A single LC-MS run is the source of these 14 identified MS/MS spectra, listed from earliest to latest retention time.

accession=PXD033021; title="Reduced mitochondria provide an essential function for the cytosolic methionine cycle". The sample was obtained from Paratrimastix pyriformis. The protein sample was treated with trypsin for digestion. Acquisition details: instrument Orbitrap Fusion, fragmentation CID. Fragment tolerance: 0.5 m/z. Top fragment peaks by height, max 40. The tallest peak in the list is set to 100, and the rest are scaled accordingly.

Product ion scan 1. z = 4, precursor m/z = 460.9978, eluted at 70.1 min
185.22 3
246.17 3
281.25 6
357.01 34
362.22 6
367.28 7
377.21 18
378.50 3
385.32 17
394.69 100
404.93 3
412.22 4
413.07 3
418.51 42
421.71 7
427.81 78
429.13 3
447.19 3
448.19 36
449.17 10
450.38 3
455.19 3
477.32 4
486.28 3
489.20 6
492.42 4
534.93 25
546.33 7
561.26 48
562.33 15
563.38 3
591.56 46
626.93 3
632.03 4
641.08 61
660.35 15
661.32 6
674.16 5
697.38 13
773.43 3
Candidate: (tmt)-HQYGTHDLVLAMAR (99%)
Precursor mass error: +0.2 ppm | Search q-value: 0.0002
Peak assignments: 246.17 [y2], 281.25 [y5²⁺], 357.01 [b7³⁺], 367.28 [b1], 377.21 [y3], 394.69 [b8³⁺], 427.81 [b9³⁺], 448.19 [y4], 449.17 [y4 13C], 534.93 [b7²⁺], 561.26 [y5], 562.33 [y5 13C], 591.56 [b8²⁺], 641.08 [b9²⁺], 660.35 [y6], 661.32 [y6 13C], 697.38 [b10²⁺ or b4-H2O], 773.43 [y7]

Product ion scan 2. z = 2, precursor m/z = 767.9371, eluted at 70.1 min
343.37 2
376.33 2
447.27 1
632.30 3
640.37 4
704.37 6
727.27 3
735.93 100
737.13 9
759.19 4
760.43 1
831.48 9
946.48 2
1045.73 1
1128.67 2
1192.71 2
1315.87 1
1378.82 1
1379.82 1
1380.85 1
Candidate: (tmt)-LM(ox)VDAQGQAK(tmt) (99%)
Precursor mass error: +0.4 ppm | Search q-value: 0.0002
Peak assignments: 376.33 [y1], 447.27 [y2], 632.30 [y4], 704.37 [b4], 759.19 [prec-H2O²⁺], 831.48 [y6]

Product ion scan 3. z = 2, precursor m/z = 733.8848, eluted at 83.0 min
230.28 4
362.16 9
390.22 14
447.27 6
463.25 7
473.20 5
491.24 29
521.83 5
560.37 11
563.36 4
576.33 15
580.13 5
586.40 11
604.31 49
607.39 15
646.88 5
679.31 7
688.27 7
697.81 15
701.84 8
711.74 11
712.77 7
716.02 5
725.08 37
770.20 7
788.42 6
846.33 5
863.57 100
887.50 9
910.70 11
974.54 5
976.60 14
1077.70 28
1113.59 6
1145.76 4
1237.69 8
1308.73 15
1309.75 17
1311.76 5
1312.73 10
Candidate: (tmt)-C(cam)TIPSVSGNFR (99%)
Precursor mass error: +0.0 ppm | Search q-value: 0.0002
Peak assignments: 362.16 [a1], 390.22 [b1], 463.25 [a2], 473.20 [b2-H2O], 491.24 [b2], 563.36 [y5-NH3], 576.33 [a3], 580.13 [y5], 586.40 [b3-H2O], 604.31 [b3], 679.31 [y6], 725.08 [prec-H2O²⁺], 788.42 [b5], 846.33 [y8-NH3], 863.57 [y8], 887.50 [b6], 974.54 [b7], 976.60 [y9], 1077.70 [y10], 1145.76 [b9]

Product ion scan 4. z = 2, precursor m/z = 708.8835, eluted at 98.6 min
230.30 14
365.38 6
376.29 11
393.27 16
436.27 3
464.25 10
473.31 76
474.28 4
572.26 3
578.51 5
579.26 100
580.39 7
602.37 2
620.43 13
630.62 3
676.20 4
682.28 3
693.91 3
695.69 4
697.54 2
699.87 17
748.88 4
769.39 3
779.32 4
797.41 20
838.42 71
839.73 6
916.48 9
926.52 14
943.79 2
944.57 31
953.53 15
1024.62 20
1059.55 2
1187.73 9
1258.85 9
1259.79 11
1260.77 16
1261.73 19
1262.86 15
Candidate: (tmt)-YADMSFPK(tmt) (99%)
Precursor mass error: -0.0 ppm | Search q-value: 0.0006
Peak assignments: 365.38 [a1], 376.29 [y1], 393.27 [b1], 436.27 [a2], 464.25 [b2], 473.31 [y2], 474.28 [y2 13C], 579.26 [b3], 580.39 [b3 13C], 602.37 [y3-H2O], 620.43 [y3], 682.28 [a4], 699.87 [prec-H2O²⁺], 769.39 [a5], 779.32 [b5-H2O], 797.41 [b5], 838.42 [y5], 916.48 [a6], 926.52 [b6-H2O], 944.57 [b6], 953.53 [y6], 1024.62 [y7]

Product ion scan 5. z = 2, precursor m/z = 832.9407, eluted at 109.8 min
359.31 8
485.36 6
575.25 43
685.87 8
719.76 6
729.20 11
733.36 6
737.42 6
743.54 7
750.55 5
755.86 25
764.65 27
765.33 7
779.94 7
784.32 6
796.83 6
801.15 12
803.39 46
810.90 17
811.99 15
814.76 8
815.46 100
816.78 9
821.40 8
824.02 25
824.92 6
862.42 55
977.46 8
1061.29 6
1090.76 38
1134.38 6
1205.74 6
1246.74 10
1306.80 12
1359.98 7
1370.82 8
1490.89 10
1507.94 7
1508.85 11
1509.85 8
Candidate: (tmt)-ETDLDTTQLLMR (99%)
Precursor mass error: +0.9 ppm | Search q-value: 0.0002
Peak assignments: 359.31 [b1], 575.25 [b3], 743.54 [y6-H2O], 803.39 [b5], 824.02 [prec-H2O²⁺], 862.42 [y7], 977.46 [y8], 1090.76 [y9], 1205.74 [y10], 1246.74 [b9], 1306.80 [y11], 1359.98 [b10], 1490.89 [b11]

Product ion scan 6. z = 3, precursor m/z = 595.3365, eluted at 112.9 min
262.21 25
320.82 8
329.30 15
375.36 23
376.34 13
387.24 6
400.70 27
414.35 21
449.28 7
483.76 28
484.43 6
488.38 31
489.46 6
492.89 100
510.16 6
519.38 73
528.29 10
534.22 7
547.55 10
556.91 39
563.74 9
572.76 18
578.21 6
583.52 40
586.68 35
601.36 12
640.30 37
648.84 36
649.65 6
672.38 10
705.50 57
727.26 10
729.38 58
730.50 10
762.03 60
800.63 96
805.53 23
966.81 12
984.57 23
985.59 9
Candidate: (tmt)-LAPEC(cam)PSAGALILSR (99%)
Precursor mass error: +0.7 ppm | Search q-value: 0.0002
Peak assignments: 262.21 [y2], 320.82 [b4²⁺], 375.36 [y3], 400.70 [y8²⁺ or b5²⁺], 414.35 [b2], 449.28 [b6²⁺], 483.76 [b7-H2O²⁺ or y10-H2O²⁺], 488.38 [y4], 489.46 [y4 13C], 492.89 [y10²⁺ or b7²⁺], 519.38 [b8-H2O²⁺], 528.29 [b8²⁺], 556.91 [b9²⁺], 572.76 [y11²⁺], 601.36 [y5], 640.30 [b4], 648.84 [b11²⁺], 672.38 [y6], 705.50 [b12²⁺], 729.38 [y7], 730.50 [y7 13C], 762.03 [b13²⁺], 800.63 [y8], 805.53 [b14²⁺], 984.57 [b7 or y10]

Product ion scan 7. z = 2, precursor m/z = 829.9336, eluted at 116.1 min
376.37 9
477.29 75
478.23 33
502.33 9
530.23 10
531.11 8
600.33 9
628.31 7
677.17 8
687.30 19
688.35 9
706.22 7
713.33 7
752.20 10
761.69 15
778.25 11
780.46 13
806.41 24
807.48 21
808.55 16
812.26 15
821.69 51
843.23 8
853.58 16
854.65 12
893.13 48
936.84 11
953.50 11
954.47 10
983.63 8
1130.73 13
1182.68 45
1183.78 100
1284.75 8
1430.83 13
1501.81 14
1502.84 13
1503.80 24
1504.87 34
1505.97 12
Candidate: (tmt)-GGWFEFNDTK(tmt) (99%)
Precursor mass error: +1.2 ppm | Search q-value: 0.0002
Peak assignments: 376.37 [y1], 477.29 [y2], 502.33 [a3], 530.23 [b3], 677.17 [b4], 687.30 [y9²⁺], 706.22 [y4], 806.41 [b5], 853.58 [y5], 953.50 [b6], 1182.68 [b8]

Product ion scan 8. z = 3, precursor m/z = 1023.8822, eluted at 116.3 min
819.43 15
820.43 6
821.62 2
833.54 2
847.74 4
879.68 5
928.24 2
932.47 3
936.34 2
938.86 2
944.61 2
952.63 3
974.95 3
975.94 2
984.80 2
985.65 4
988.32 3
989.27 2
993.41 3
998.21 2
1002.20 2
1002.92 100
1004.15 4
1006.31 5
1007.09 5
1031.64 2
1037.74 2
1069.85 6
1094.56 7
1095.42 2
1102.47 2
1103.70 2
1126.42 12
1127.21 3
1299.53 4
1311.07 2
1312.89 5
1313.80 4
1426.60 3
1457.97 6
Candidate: (tmt)-GGAFNSC(cam)LM(ox)GC(cam)K(tmt)PIAVLPAGMSK(tmt) (90%)
Precursor mass error: -0.1 ppm | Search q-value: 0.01
Peak assignments: 819.43 [y6], 820.43 [y6 13C], 932.47 [y7], 1126.42 [b17²⁺], 1312.89 [y11], 1313.80 [y11 13C]

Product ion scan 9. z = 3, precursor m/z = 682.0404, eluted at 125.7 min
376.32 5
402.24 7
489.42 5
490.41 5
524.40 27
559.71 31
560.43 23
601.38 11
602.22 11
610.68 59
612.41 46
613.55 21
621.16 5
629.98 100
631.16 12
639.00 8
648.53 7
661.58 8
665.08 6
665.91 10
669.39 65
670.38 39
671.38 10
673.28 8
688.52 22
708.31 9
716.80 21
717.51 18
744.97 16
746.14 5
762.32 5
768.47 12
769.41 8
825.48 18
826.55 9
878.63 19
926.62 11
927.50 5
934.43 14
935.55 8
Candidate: (tmt)-NTSVMGDLATGVGPILNR (99%)
Precursor mass error: +0.4 ppm | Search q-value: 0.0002
Peak assignments: 402.24 [y3], 559.71 [b9²⁺], 601.38 [b10-H2O²⁺], 610.68 [b10²⁺], 612.41 [y5], 629.98 [b11-H2O²⁺], 639.00 [b11²⁺], 669.39 [y6], 688.52 [b12²⁺], 716.80 [b13²⁺], 762.32 [b5], 768.47 [y7], 825.48 [y8], 826.55 [y8 13C], 878.63 [b16²⁺], 926.62 [y9 or b17-H2O²⁺], 934.43 [b7]

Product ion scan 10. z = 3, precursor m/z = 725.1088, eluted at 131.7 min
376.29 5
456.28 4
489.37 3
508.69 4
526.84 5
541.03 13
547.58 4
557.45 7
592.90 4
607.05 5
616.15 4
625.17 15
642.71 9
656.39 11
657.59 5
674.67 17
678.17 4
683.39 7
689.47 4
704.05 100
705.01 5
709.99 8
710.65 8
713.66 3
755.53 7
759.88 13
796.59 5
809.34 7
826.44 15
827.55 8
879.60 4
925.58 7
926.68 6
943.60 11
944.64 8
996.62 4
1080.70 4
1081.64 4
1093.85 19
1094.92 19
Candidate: (tmt)-LVQLLM(ox)HPAVAVVTPALR (99%)
Precursor mass error: +1.2 ppm | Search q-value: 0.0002
Peak assignments: 456.28 [y4], 541.03 [b7²⁺], 547.58 [y11²⁺], 557.45 [y5], 625.17 [b9²⁺], 656.39 [y6], 657.59 [y6 13C], 674.67 [b10²⁺], 683.39 [b4], 689.47 [y13²⁺], 709.99 [b11²⁺], 755.53 [y7], 759.88 [b12²⁺], 796.59 [b5], 826.44 [y8], 827.55 [y8 13C], 943.60 [b6 or b16²⁺], 996.62 [y10], 1080.70 [b7], 1093.85 [y11]

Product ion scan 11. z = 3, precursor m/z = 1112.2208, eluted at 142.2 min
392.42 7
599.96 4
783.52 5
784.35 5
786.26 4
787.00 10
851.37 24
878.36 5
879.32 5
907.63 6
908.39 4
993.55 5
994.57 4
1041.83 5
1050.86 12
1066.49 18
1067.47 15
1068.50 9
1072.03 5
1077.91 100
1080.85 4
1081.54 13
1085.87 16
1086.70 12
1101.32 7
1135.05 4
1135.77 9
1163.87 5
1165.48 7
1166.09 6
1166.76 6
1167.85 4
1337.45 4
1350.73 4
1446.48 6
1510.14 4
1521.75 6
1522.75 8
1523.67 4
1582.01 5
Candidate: (tmt)-ANRPDQSLSMLEELGNNAVGMSQFAQAAR (90%)
Precursor mass error: +0.3 ppm | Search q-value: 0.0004
Peak assignments: 392.42 [b5²⁺], 599.96 [b9²⁺], 783.52 [b5], 851.37 [b13²⁺], 878.36 [y8], 907.63 [b14²⁺], 1066.49 [y10], 1067.47 [y10 13C], 1085.87 [b18²⁺], 1135.05 [b19²⁺], 1163.87 [b20²⁺], 1165.48 [y11], 1350.73 [y13], 1521.75 [y15]

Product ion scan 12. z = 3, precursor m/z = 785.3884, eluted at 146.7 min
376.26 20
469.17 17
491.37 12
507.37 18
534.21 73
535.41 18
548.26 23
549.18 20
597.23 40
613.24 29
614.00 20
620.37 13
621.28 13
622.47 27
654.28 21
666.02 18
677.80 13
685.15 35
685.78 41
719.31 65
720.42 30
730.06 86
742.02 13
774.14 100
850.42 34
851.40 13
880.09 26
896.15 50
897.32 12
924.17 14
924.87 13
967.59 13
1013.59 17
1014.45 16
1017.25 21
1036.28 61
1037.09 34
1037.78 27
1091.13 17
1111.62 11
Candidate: (tmt)-YFNPVYTESGALWQM(ox)FR (90%)
Precursor mass error: +1.2 ppm | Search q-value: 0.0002
Peak assignments: 469.17 [y3], 597.23 [y4], 613.24 [b8-H2O²⁺], 621.28 [y10²⁺], 622.47 [b8²⁺], 654.28 [b3], 666.02 [b9²⁺], 730.06 [b11²⁺], 850.42 [b5], 851.40 [b5 13C], 896.15 [y6], 897.32 [y6 13C], 967.59 [y7], 1013.59 [b6], 1017.25 [b15²⁺], 1111.62 [y9]

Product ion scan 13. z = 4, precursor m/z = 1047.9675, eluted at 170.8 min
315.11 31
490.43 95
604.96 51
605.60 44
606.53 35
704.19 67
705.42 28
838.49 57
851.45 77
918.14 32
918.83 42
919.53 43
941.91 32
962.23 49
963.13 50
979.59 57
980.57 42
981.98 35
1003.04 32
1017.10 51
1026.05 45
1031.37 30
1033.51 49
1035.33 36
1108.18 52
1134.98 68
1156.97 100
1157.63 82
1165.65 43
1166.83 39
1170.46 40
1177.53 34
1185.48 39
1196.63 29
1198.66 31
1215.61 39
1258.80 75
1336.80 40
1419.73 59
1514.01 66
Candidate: (ac)-M(ox)DFPHIDTSLC(cam)TGC(cam)QTC(cam)GTNC(cam)PIEGLWQFVDNK(tmt) (90%)
Precursor mass error: +1.2 ppm | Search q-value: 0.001
Peak assignments: 490.43 [y2], 605.60 [y3], 704.19 [y4], 851.45 [y5], 918.14 [y13²⁺], 962.23 [b16²⁺], 979.59 [y6], 980.57 [y6 13C], 1165.65 [y7], 1166.83 [y7 13C], 1215.61 [b10]

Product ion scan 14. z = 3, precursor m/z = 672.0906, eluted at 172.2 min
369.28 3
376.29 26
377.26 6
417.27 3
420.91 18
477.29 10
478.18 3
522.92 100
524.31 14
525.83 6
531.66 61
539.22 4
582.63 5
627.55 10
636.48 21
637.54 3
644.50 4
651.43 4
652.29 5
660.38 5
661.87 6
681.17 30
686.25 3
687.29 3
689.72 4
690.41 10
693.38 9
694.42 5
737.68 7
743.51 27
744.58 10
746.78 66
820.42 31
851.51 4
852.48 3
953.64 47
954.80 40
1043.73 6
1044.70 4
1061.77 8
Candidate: (tmt)-IIMGVPIPLGTGLFK(tmt) (99%)
Precursor mass error: +1.7 ppm | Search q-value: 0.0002
Peak assignments: 376.29 [y1], 377.26 [y1 13C], 420.91 [b6²⁺], 477.29 [b7²⁺], 525.83 [b8²⁺], 531.66 [y8²⁺], 582.63 [b9²⁺], 627.55 [y10-H2O²⁺], 636.48 [y3], 637.54 [y3 13C], 644.50 [b4], 681.17 [b12-H2O²⁺], 686.25 [y11²⁺], 690.41 [b12²⁺], 693.38 [y4], 694.42 [y4 13C], 737.68 [b13-H2O²⁺], 743.51 [b5], 744.58 [b5 13C], 746.78 [b13²⁺], 820.42 [b14²⁺], 851.51 [y6], 953.64 [b7], 1061.77 [y8]